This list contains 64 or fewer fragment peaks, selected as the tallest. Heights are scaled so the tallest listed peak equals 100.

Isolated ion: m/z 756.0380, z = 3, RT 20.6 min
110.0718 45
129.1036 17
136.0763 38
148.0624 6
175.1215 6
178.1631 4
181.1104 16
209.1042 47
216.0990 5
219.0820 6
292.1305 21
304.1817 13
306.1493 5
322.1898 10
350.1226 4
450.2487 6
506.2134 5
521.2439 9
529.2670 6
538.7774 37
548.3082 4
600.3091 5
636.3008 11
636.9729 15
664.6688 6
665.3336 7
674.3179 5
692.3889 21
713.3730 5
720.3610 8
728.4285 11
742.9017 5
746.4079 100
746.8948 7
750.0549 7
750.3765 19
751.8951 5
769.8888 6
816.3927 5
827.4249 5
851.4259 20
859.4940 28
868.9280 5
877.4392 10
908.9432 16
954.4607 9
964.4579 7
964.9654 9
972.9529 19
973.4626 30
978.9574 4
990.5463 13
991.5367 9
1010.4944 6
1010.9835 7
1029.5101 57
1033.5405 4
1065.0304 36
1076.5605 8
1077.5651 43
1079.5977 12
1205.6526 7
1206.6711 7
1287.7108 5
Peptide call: HAIQDYVFTDGSATNSVERR (very likely, 90%)
Elemental formula: C96H148N30O34; Backbone bonds with an ion: 9 of 19; Source protein: Type III restriction enzyme, res subunit (DEACI_1511, A0A8S0W2P7); Species: Acididesulfobacillus acetoxydans; Precursor neutral mass: 2265.092 Da; Order taken from the database: F8-D10, G11-R19
Peak annotations: 175.1215 y1; 1076.5605 y10; 538.7774 y10^2; 720.3610 y13^2; 769.8888 y14^2; 851.4259 y15^2; 908.9432 y16^2; 972.9529 y17^2; 1029.5101 y18^2; 1065.0304 y19^2; 209.1042 b2; 322.1898 b3; 450.2487 b4; 827.4249 b7; 964.4579 y17-NH3^2; 304.1817 b3-H2O; 529.2670 b9-H2O^2; 181.1104 a2; 750.3765 parent-NH3^3; 216.0990 internal TN; 110.0718 immonium H; 136.0763 immonium Y; 964.9654 y17-NH3^2 isotope; 973.4626 y17^2 isotope
Likely co-fragmented peptide: AAYQSMIPTTTGAAK (2+), giving 306.1493 b3; 521.2439 b5; 548.3082 y6; 746.4079 y8; 859.4940 y9; 990.5463 y10

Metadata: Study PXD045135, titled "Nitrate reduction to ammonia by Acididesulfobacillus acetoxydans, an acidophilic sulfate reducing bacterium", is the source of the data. Sample species: Acididesulfobacillus acetoxydans. Sample conditions: strain: DSM 29876; material: cells; medium: anoxic basal medium with glycerol and yeast extract; time: mid-exponential phase; treatment: sulfate as electron acceptor (20 mM sulfate). Cleaved with trypsin. Acquired on Orbitrap Exploris 480 with HCD.